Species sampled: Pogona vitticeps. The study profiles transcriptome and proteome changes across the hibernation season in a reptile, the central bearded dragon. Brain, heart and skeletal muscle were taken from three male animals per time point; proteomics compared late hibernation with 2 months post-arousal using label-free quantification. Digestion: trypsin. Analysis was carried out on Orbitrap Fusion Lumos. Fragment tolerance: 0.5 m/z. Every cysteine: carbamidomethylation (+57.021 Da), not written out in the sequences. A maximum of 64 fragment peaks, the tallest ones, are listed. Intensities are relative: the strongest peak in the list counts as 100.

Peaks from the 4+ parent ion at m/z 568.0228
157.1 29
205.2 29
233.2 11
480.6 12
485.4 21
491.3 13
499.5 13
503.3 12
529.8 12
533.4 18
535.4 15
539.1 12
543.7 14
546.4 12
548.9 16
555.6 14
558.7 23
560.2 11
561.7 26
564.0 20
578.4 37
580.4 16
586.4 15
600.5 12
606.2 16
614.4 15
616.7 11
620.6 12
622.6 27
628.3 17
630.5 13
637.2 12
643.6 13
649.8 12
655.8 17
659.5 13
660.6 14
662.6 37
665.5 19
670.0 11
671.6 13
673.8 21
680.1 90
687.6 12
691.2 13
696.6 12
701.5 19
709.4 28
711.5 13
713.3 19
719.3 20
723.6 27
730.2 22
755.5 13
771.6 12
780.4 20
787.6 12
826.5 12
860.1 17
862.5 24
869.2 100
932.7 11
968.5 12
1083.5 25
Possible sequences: {"TMATKPEADIKDSTAMSESQK": "99%"}
Elemental formula: C92H157N25O37S2; Calculated mass: 2268.0614 Da; Precursor error: +0.3 ppm; Cleavages seen: 11 of 20; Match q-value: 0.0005; Taxon: Pogona vitticeps; Measured neutral mass: 2268.062 Da; Stretches of unproven order: T1-M2, A3-K5, E7-D9, S13-T14, E18-K21
Assigned peaks: a2+ = 205.2; b2+ = 233.2; y4+ = 491.3; b10++ = 529.8; b5+ = 533.4; y5+ = 578.4; b6+ = 630.5; y12++ = 662.6; y19+++ = 680.1; y6+ = 709.4; y7+ = 780.4; y16++ = 869.2; y9+ = 968.5; y10+ = 1083.5